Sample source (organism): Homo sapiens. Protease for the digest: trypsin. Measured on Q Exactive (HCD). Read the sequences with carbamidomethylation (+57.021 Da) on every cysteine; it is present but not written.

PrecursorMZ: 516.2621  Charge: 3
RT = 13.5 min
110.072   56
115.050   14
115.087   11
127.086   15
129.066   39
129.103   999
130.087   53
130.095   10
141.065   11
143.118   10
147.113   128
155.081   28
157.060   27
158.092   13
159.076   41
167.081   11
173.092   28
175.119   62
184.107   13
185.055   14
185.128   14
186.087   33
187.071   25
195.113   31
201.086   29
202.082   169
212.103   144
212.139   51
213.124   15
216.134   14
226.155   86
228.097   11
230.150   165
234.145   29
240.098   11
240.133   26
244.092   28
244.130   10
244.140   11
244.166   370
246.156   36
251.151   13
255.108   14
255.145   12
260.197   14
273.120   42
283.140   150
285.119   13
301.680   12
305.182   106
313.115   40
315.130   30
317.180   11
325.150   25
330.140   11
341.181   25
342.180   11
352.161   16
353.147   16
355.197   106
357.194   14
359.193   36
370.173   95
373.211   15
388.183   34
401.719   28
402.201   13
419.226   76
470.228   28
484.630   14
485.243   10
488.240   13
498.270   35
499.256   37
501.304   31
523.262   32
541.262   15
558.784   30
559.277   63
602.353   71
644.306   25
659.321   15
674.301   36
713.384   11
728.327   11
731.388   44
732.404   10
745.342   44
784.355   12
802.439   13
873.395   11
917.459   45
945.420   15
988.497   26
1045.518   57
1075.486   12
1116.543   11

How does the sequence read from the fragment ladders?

Converting the precursor at m/z 516.2621 (3+) to neutral mass gives 1545.764 Da.

With water plus a proton (19.018) as the starting point, the y ladder from the C-terminus reads:
y1 147.113: +128.095 = K
y2 244.166: +97.053 = P
y3 373.211: +129.045 = E
y4 501.304: +128.093 = K
y5 602.353: +101.049 = T
y6 731.388: +129.035 = E
y7 802.439: +71.051 = A
y8 917.459: +115.020 = D
y9 988.497: +71.038 = A
y10 1045.518: +57.021 = G
y11 1116.543: +71.025 = A
End of the y ladder to MH+: 430.23 = an open gap

We read the b series from the N-terminus, starting from a proton (1.007):
b2 230.150: +229.143 = tentatively K + T, order unknown
b3 317.180: +87.030 = S
b(n) 559.277: +242.097 = tentatively N + Q, order unknown
b(n) 745.342: +186.065 = tentatively W, or A + D, or E + G, order unknown
b(n) 945.420: +200.078 = tentatively A + E, order unknown

From b 317.180, y 1116.543 and the neutral mass: 114.06 = N

The steps fix {229.143}SNAGADAETKEPK, where a mass stands for residues that they leave open.

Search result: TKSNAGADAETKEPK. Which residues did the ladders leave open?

229.143: TK, 229.143 by calculation
Its calculated mass is 1545.763 Da, and the precursor gives 1545.764.

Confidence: 0.99
What each peak is: y1-H2O (129.103), y1-NH3 (130.087), y1 (147.113), b2-H2O (212.139), b2-NH3 (213.124), y2-H2O (226.155), b2 (230.150), int. GAD (244.092), y2 (244.166), y4++ (251.151), int. SNA-H2O (255.108), int. SNA (273.120), y5++ (301.680), int. AGAD (315.130), b3 (317.180), int. SNAG (330.140), int. ETK-H2O (341.181), y3-H2O (355.197), y6-H2O++ (357.194), int. ETK (359.193), y3 (373.211), y7++ (401.719), b5-NH3 (485.243), int. ETKE (488.240), y4 (501.304), y10++ (523.262), b6-H2O (541.262), y11++ (558.784), b6 (559.277), y5 (602.353), y13++ (659.321), y6-H2O (713.384), b8-NH3 (728.327), y6 (731.388), b8 (745.342), y7 (802.439), y8 (917.459), b10 (945.420), y9 (988.497), y10 (1045.518), y11 (1116.543)